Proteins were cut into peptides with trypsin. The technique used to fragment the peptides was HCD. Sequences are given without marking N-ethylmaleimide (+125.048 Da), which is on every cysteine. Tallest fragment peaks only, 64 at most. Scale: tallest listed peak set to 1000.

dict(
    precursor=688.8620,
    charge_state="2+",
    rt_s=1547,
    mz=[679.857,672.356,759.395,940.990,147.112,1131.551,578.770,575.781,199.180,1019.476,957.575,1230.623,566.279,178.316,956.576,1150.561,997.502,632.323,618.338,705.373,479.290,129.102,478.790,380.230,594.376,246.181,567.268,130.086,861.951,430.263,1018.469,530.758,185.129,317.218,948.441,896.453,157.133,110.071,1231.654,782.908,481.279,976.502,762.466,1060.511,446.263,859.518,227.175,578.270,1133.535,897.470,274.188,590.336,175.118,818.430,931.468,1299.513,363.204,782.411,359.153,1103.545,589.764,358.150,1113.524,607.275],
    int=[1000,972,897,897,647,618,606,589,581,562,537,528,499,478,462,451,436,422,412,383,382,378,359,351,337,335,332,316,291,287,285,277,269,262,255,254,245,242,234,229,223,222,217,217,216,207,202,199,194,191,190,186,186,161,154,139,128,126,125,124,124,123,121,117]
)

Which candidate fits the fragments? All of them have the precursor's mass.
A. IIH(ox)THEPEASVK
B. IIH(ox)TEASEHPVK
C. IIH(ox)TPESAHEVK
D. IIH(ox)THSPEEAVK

IIH(ox)THSPEEAVK, choice D.

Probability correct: 90%
Identified fragments: {"p-H2O^2": 679.86, "y6": 672.36, "y7": 759.40, "y1": 147.11, "b10": 1131.55, "y10^2": 575.78, "a2": 199.18, "b11": 1230.62, "b10^2": 566.28, "y10": 1150.56, "y9": 997.50, "y11^2": 632.32, "b5": 618.34, "b6": 705.37, "y1-H2O": 129.10, "b3": 380.23, "y2": 246.18, "y10-NH3^2": 567.27, "y1-NH3": 130.09, "b9^2": 530.76, "y3": 317.22, "y8": 896.45, "immonium H": 110.07, "b4": 481.28, "b9": 1060.51, "y4": 446.26, "b2": 227.18, "y10-NH3": 1133.54, "b8": 931.47, "b10-H2O": 1113.52}